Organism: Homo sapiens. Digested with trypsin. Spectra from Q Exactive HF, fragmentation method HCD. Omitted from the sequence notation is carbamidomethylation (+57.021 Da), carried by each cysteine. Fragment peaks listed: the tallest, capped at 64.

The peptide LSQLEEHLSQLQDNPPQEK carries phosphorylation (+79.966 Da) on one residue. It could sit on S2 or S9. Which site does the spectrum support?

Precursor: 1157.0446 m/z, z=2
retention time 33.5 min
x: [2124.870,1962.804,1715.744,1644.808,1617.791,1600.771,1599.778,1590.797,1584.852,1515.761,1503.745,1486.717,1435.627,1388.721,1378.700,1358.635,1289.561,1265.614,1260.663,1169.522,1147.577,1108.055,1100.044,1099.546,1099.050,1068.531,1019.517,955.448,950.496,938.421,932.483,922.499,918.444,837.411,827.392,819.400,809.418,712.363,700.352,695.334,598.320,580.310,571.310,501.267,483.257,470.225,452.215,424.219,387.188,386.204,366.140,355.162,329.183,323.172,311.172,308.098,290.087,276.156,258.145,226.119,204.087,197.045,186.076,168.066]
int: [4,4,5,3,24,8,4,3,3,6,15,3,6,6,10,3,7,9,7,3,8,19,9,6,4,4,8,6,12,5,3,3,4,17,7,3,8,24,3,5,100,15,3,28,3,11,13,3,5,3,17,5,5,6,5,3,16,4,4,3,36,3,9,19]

The modification is located at S9, i.e. LSQLEEHLS(ph)QLQDNPPQEK. Modification at S9 explains b3 at 329.183, b7 at 837.411 and b8 at 950.496; modification at S2 does not.

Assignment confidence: 0.99
Labelled peaks:
m/z 226.12: int(PQ)
m/z 258.15: y2-18
m/z 276.16: y2
m/z 311.17: b3-18
m/z 323.17: int(PPQ)
m/z 329.18: b3
m/z 355.16: int(PQE)
m/z 386.20: y3-18
m/z 387.19: y3-17
m/z 452.22: int(PPQE)
m/z 483.26: y4-18
m/z 501.27: y4
m/z 571.31: b5
m/z 580.31: y5-18
m/z 598.32: y5
m/z 695.33: y6-17
m/z 700.35: b6
m/z 712.36: y6
m/z 809.42: a7
m/z 819.40: b7-18
m/z 827.39: y7
m/z 837.41: b7
m/z 922.50: a8
m/z 932.48: b8-18
m/z 938.42: y8-17
m/z 950.50: b8
m/z 955.45: y8
m/z 1019.52: b9-98
m/z 1068.53: y9
m/z 1108.06: parent-98^2
m/z 1147.58: b10-98
m/z 1260.66: b11-98
m/z 1265.61: y11-98
m/z 1358.64: b11
m/z 1378.70: y12-98
m/z 1388.72: b12-98
m/z 1503.75: b13-98
m/z 1515.76: y13-98
m/z 1617.79: b14-98
m/z 1644.81: y14-98